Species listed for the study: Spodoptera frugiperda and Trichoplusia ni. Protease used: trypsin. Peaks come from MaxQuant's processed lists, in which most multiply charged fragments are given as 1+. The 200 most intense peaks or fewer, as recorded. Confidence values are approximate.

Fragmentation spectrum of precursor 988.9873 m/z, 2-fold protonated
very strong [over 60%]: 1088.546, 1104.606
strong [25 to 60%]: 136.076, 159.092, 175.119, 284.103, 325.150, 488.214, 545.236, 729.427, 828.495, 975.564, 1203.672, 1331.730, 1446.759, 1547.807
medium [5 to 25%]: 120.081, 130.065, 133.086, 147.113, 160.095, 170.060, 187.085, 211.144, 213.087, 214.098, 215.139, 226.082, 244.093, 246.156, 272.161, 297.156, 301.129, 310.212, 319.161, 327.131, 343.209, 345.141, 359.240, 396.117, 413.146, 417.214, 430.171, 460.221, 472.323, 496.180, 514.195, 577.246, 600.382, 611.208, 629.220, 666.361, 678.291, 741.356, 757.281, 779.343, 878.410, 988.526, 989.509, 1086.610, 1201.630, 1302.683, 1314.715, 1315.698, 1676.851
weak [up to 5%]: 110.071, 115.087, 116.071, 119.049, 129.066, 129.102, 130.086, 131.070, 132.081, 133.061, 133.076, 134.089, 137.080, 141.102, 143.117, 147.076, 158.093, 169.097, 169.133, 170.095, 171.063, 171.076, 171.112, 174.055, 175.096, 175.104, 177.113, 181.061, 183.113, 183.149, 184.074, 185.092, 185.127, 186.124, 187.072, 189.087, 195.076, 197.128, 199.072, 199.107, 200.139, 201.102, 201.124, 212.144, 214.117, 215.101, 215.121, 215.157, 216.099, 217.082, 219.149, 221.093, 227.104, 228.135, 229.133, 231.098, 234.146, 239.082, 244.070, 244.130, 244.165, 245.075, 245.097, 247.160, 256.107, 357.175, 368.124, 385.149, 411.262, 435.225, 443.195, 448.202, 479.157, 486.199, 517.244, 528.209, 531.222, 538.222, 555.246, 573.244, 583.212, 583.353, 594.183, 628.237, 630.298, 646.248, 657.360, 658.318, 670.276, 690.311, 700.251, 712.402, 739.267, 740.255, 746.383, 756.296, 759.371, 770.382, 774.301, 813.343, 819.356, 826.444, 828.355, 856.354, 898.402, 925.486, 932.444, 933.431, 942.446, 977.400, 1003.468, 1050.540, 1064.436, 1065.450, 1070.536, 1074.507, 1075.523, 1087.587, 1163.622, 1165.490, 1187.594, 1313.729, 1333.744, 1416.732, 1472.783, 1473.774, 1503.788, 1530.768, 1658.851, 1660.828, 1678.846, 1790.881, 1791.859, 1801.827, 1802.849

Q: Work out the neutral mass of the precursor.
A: 1975.960 Da = 2 × (m/z − 1.00728).

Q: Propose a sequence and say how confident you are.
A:
1) WNETDQVEFVEQLLAR (confidence 99%)

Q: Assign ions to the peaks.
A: 175.119 [y1]; 246.156 [y2]; 359.240 [y3]; 472.323 [y4]; 600.382 [y5]; 729.427 [y6]; 828.495 [y7]; 975.564 [y8]; 1104.606 [y9]; 1203.672 [y10]; 1331.730 [y11]; 1446.759 [y12]; 1547.807 [y13]; 1676.851 [y14]; 1790.881 [y15]; 301.129 [b2]; 430.171 [b3]; 531.222 [b4]; 646.248 [b5]; 774.301 [b6]; 158.093 [y1-NH3]; 583.353 [y5-NH3]; 712.402 [y6-NH3]; 1087.587 [y9-NH3]; 1313.729 [y11-H2O]; 1314.715 [y11-NH3]; 657.360 [y11-H2O++]; 1530.768 [y13-NH3]; 1658.851 [y14-H2O]; 284.103 [b2-NH3]; 413.146 [b3-NH3]; 514.195 [b4-NH3]; 628.237 [b5-H2O]; 629.220 [b5-NH3]; 756.296 [b6-H2O]; 757.281 [b6-NH3]; 856.354 [b7-NH3]; 185.127 [int LA]; 189.087 [int TD-CO]; 199.072 [int TD-H2O]; 200.139 [int QV-CO]; 213.087 [int ET-H2O]; 216.099 [int NE-CO]; 217.082 [int TD]; 226.082 [int NE-H2O]; 228.135 [int QV]; 231.098 [int ET]; 244.093 [int NE]; 327.131 [int NET-H2O]; 345.141 [int NET]; 357.175 [int QVE]; 120.081 [imm F]; 159.092 [imm W]; 160.095 [imm W isotope]; 247.160 [y2 isotope]

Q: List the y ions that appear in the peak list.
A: y1, y2, y3, y4, y5, y6, y7, y8, y9, y10, y11, y12, y13, y14 and y15.

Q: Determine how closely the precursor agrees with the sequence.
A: The calculated m/z equals 988.9893; accordingly, the error equals -2.0 ppm.

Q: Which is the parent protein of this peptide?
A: F-box/WD repeat-containing protein 11 (LOC118279013, A0A9R0F3V1, Spodoptera frugiperda), residues 48 to 63; the same sequence is also encoded elsewhere (other genes: 2).